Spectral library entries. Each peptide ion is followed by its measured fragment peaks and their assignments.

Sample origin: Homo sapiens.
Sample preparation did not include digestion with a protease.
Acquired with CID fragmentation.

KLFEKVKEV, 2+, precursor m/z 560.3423
151.125 54
151.135 188
178.241 37
178.251 39
183.113 99
197.165 74
224.175 42 b(2)-H2O
225.160 64 b(2)-NH3
229.118 309 y(2)-H2O
242.186 95 b(2)
247.128 43 y(2)
357.213 60 y(3)-H2O
371.246 71 b(3)-H2O
375.223 209 y(3)
376.152 79
389.255 60 b(3)
394.312 66
428.768 54 b(7)-NH3^2+
437.281 423 b(7)^2+
439.753 42 y(7)^2+
445.213 89
462.747 97
474.291 129 y(4)
480.750 123
484.284 192
484.711 37
492.797 755 b(8)-H2O^2+
494.747 273
496.294 306 y(8)^2+
500.285 59 b(4)-H2O
501.803 816 b(8)^2+
504.283 46 int FEKV
510.808 517
517.186 91
518.298 113 b(4)
528.297 146
529.745 75
531.271 52
537.341 79
542.332 80
542.826 118
543.320 92
591.241 37
602.386 207 y(5)
617.365 48
632.376 93
646.393 122 b(5)
648.566 37
710.427 34
713.421 64 y(6)-H2O
727.451 210 b(6)-H2O
731.429 179 y(6)
743.411 100
744.321 84
745.462 402 b(6)
761.419 136
856.492 135
860.486 75 y(7)-H2O
873.555 504 b(7)
875.504 41
878.498 999 y(7)
889.422 40
973.572 100 y(8)-H2O
991.582 746 y(8)
Match probability: 99%